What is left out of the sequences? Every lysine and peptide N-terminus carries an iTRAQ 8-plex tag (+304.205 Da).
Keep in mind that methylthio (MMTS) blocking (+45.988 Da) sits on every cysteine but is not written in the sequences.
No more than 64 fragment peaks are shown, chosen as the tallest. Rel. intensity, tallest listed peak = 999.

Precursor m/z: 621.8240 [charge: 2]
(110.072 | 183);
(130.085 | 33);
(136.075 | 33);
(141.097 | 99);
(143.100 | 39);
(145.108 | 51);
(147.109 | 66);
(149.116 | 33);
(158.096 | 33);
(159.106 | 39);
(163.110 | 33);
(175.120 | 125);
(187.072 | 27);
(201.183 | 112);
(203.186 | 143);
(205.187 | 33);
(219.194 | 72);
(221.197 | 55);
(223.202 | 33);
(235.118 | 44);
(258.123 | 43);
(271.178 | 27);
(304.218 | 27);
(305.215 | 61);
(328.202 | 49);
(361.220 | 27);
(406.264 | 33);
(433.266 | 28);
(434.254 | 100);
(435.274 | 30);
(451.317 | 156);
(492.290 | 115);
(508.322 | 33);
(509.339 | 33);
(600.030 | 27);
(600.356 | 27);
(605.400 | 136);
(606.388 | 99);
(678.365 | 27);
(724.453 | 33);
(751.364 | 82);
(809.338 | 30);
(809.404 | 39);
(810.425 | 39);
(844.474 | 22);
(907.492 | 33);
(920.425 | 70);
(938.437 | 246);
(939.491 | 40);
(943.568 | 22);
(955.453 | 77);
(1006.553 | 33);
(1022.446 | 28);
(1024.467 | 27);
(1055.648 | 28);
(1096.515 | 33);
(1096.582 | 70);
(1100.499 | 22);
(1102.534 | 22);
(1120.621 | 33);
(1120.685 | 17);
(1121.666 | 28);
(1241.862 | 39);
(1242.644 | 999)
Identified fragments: y1 175.120; y4 492.290; y6 678.365; y7 809.404; b1 434.254; b4 751.364; b6 955.453; y2-NH3 271.178; y3-NH3 328.202; a1 406.264; prec 1242.644; tag ion 305.215
Candidates, best first: {"EMGEFGLR": 0.98}
Modifications: only the fixed ones
Calculated monoisotopic mass: 1241.6381 Da
Precursor error: -3.8 ppm
Share of listed intensity explained: 39%
From protein: Retinal dehydrogenase 2 (ALDH1A2, O94788)
Position in protein: 494-501
Observed mass: 1241.633 Da

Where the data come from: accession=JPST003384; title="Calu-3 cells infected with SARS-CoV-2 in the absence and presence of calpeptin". Sample species: Homo sapiens. Sample details: strain: Calu-3; material: cells. Protein digestion was performed with trypsin. Acquisition instrument: TripleTOF 5600.